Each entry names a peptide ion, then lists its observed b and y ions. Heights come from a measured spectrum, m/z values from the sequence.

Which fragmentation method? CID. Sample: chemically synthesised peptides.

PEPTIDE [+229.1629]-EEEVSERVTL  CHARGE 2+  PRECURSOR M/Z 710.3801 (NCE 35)
(233.150;3) y2;(359.213;24) b1;(488.255;68) b2;(531.277;18) y9 2+;
(544.775;100) b7 2+;(594.309;21) b8 2+;(617.298;74) b3;(644.833;41) b9 2+;
(704.394;9) y6;(716.366;35) b4;(803.398;65) b5;(932.441;74) b6;
(1061.547;29) y9

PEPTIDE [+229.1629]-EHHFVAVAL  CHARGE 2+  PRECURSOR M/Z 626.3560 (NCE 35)
(390.703;11) b4 2+;(440.237;23) b5 2+;(472.313;1) y5;(475.756;92) b6 2+;
(496.272;3) b2;(525.290;100) b7 2+;(560.809;94) b8 2+;(633.331;3) b3;
(756.440;1) y7;(780.399;5) b4;(879.467;6) b5;(950.505;3) b6

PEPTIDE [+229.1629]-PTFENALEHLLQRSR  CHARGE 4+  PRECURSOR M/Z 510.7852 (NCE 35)
(175.119;1) y1;(303.851;5) y7 3+;(330.201;4) y5 2+;(346.865;2) y8 3+;
(384.560;13) y9 3+;(386.743;6) y6 2+;(408.239;11) y10 3+;(418.252;2) y3;
(428.271;23) b2;(446.253;24) y11 3+;(455.272;52) y7 2+;(489.267;11) y12 3+;
(519.794;58) y8 2+;(538.290;3) y13 3+;(546.311;2) y4;(571.973;2) y14 3+;
(575.339;31) b3;(576.336;100) y9 2+;(593.663;1) b13 3+;(611.854;33) y10 2+;
(622.674;2) b14 3+;(634.827;3) b9 2+;(659.395;1) y5;(668.876;57) y11 2+;
(704.382;21) b4;(733.397;10) y12 2+;(818.425;13) b5;(889.462;10) b6;
(889.991;6) b13 2+

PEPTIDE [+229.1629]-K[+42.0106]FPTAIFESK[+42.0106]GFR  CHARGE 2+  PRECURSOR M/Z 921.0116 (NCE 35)
(379.209;2) y3;(400.276;52) b1;(456.732;2) y7 2+;(513.274;2) y8 2+;
(547.344;44) b2;(548.793;8) y9 2+;(549.314;3) y4;(603.342;4) b8 2+;
(636.346;28) y5;(644.397;4) b3;(646.858;3) b9 2+;(647.843;3) y11 2+;
(721.377;4) y12 2+;(731.911;6) b10 2+;(745.445;11) b4;(760.422;4) b11 2+;
(765.389;9) y6;(816.482;21) b5;(833.956;5) b12 2+;(912.457;21) y7;
(929.566;11) b6;(1025.542;13) y8;(1076.634;12) b7;(1096.579;12) y9;
(1197.626;9) y10;(1205.677;19) b8;(1292.709;4) b9;(1294.679;100) y11;
(1441.747;55) y12;(1462.814;3) b10;(1519.836;2) b11;(1666.904;7) b12

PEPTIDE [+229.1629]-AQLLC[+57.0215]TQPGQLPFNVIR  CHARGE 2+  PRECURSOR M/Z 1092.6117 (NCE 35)
(387.271;1) y3;(429.266;20) b2;(501.314;5) y4;(542.350;29) b3;
(570.830;3) y10 2+;(648.383;2) y5;(655.434;31) b4;(745.436;44) y6;
(815.465;17) b5;(858.520;21) y7;(916.512;16) b6;(942.512;2) y16 2+;
(986.578;3) y8;(1043.600;9) y9;(1044.571;59) b7;(1140.652;100) y10;
(1141.624;39) b8;(1198.645;3) b9;(1268.711;21) y11;(1326.704;22) b10;
(1369.759;21) y12;(1439.788;35) b11;(1529.789;38) y13;(1536.841;1) b12;
(1642.873;21) y14;(1683.909;2) b13;(1755.957;12) y15;(1797.952;2) b14;
(1884.016;5) y16;(1897.020;2) b15

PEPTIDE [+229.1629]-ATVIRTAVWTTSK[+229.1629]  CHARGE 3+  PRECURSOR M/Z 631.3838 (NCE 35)
(188.642;1) y1 2+;(301.207;7) b1;(376.276;19) y1;(385.758;13) b5 2+;
(402.255;4) b2;(436.282;4) b6 2+;(463.308;100) y2;(471.800;10) b7 2+;
(475.779;2) y6 2+;(501.323;11) b3;(511.298;3) y7 2+;(521.335;15) b8 2+;
(564.355;36) y3;(614.407;27) b4;(639.872;3) y9 2+;(664.898;8) b10 2+;
(665.403;45) y4;(696.414;8) y10 2+;(715.422;7) b11 2+;(745.948;10) y11 2+;
(758.938;9) b12 2+;(770.509;2) b5;(796.472;34) y12 2+;(851.482;33) y5;
(871.556;5) b6;(942.593;2) b7;(950.551;7) y6;(1021.588;5) y7;
(1041.662;7) b8;(1122.636;6) y8;(1227.741;3) b9;(1328.789;1) b10

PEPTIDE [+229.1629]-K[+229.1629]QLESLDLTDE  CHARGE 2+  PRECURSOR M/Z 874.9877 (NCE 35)
(522.826;6) b5 2+;(579.368;7) b6 2+;(587.428;4) b1;(636.882;100) b7 2+;
(693.424;28) b8 2+;(715.487;2) b2;(743.948;13) b9 2+;(792.362;8) y7;
(801.461;75) b10 2+;(828.571;2) b3;(957.613;5) b4;(1044.645;2) b5;
(1157.729;3) b6;(1272.756;4) b7;(1385.840;2) b8